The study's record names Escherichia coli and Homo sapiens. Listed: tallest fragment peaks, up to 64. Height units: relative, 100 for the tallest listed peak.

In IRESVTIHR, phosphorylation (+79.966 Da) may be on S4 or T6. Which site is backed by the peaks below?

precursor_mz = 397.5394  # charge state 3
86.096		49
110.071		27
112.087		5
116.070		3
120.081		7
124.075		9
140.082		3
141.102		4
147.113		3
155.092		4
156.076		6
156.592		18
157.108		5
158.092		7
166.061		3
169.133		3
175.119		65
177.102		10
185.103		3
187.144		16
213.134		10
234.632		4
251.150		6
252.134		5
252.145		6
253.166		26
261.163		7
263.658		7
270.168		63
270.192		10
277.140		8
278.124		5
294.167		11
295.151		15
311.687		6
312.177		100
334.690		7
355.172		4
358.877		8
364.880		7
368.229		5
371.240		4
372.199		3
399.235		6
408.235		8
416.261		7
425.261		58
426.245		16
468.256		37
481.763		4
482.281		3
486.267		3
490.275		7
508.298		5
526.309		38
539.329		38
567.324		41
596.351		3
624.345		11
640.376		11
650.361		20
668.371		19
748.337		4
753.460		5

What is seen for y4²⁺ at 263.658 and y4 at 526.309 fits S4 and does not fit T6. Assigned site S4: IRES[+79.9663]VTIHR.

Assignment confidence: 99%
What each peak is: 86.096 [L/I immonium], 110.071 [H immonium], 112.087 [R-NH3 immonium], 156.592 [y2²⁺], 157.108 [y1-H2O], 158.092 [y1-NH3], 175.119 [y1], 213.134 [y3²⁺], 234.632 [b4-H3PO4²⁺], 251.150 [int(IH)], 253.166 [b2-NH3], 263.658 [y4²⁺], 270.192 [b2], 294.167 [y2-H2O], 295.151 [y2-NH3], 312.177 [y2], 334.690 [b6-H3PO4²⁺], 364.880 [precursor-H3PO4³⁺], 371.240 [a3], 399.235 [b3], 408.235 [y3-NH3], 425.261 [y3], 468.256 [b4-H3PO4], 490.275 [y8-H3PO4²⁺], 508.298 [y4-H2O], 526.309 [y4], 567.324 [b5-H3PO4], 668.371 [b6-H3PO4], 748.337 [b6-H2O]